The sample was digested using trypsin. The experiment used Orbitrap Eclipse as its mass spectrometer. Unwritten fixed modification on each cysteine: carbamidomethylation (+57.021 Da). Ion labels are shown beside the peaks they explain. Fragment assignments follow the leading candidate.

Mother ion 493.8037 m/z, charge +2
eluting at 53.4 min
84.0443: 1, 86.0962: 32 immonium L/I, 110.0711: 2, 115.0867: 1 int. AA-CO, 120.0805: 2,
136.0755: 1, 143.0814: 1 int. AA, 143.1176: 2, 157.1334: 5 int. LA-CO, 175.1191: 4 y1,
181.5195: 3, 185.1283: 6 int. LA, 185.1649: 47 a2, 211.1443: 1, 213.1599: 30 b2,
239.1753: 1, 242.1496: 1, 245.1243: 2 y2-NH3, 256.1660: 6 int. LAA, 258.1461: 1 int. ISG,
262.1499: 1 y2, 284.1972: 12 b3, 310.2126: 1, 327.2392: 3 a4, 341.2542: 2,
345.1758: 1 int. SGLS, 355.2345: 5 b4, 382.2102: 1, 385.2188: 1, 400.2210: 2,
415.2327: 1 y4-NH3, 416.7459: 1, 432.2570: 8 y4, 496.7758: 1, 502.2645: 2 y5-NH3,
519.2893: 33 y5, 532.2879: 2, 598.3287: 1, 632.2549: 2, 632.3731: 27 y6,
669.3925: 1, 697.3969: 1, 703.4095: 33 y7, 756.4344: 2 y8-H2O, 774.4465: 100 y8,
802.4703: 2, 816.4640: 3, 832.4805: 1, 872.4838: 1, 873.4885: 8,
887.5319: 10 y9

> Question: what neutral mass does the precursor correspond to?
Applying (m/z − 1.00728) × 2 yields 985.593 Da.

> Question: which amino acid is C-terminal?
R (arginine).

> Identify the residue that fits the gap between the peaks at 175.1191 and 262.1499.
For a gap of 87.0308, the match is serine (S), with residue mass 87.0320.

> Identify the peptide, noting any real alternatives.
VLAAISGLSR (confidence 99%)